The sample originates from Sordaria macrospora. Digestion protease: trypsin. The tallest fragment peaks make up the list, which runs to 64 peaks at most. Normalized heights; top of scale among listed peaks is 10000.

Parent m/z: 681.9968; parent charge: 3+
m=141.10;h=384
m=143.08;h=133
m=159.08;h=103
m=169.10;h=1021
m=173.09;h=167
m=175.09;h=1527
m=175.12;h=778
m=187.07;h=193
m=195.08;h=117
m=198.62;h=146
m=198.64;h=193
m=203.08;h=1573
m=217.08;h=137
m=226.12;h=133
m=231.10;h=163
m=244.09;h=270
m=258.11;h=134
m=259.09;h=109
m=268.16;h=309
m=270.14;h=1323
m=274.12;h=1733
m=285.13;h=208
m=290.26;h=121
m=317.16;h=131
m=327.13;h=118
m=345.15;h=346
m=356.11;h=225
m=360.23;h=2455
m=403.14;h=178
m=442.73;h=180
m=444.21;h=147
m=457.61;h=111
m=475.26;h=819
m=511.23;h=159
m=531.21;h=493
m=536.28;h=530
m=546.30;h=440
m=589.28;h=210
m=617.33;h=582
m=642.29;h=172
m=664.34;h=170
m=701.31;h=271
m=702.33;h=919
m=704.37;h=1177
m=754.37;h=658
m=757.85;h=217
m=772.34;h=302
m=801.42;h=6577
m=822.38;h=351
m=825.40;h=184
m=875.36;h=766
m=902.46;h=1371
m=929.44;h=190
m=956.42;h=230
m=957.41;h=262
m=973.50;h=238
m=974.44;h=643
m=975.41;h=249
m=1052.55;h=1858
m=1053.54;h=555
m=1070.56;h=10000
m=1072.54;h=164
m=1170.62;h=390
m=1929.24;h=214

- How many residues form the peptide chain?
  21 residues.

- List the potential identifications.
  MAAAGETDQVPATPSAAN(+0.98)GKR (confidence 90%)

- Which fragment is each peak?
  141.10	internal PA-CO
143.08	internal AA
159.08	internal SA
169.10	internal PA
173.09	internal AT
175.09	a2
175.12	y1
187.07	internal GE
203.08	b2
217.08	internal TD
231.10	internal ET
244.09	internal DQ
258.11	internal AGE
268.16	internal VPA
270.14	internal PAT
274.12	b3
360.23	y3
403.14	internal GETD
442.73	y9-H2O 2+
444.21	internal TDQV
475.26	y4
546.30	y5
617.33	y6
704.37	y7
801.42	y8
875.36	b9
902.46	y9
956.42	b10-H2O
957.41	b10-NH3
973.50	y10
974.44	b10
1052.55	y11-H2O
1053.54	y11-NH3
1070.56	y11

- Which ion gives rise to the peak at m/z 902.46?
  The m/z 902.46 peak is y9, meaning the last 9 residues (TPSAANGKR), charge 1+.

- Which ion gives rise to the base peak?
  m/z 1070.56 is identified as y11, representing the last 11 residues (PATPSAANGKR), charge 1+.